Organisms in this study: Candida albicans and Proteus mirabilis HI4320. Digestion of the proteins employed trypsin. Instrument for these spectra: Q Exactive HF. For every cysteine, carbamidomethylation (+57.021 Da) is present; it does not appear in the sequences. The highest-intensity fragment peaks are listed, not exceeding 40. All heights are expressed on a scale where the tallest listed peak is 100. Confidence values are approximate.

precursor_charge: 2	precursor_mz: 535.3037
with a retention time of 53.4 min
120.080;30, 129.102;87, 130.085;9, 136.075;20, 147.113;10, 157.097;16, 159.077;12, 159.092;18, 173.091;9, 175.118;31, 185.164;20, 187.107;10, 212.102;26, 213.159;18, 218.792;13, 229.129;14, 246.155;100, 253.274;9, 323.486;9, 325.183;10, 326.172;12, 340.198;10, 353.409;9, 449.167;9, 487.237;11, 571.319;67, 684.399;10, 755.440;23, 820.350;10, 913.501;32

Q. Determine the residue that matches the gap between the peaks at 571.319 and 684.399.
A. The peaks are 113.080 apart, matching leucine or isoleucine (L/I) with residue mass 113.084.

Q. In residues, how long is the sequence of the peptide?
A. The peptide is 11 residues long.

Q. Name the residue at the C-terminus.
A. R = arginine.

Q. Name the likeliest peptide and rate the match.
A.
1. GVGTALPLDAR (99%)

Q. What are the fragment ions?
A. y1 175.118; y2 246.155; y5 571.319; y6 684.399; y7 755.440; y9 913.501; b2 157.097; y2-NH3 229.129; a2 129.102; GT internal 159.077; TA internal 173.091; PLD internal 326.172

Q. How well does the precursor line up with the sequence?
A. That is an error of +0.1 ppm, since the calculated m/z is 535.3037.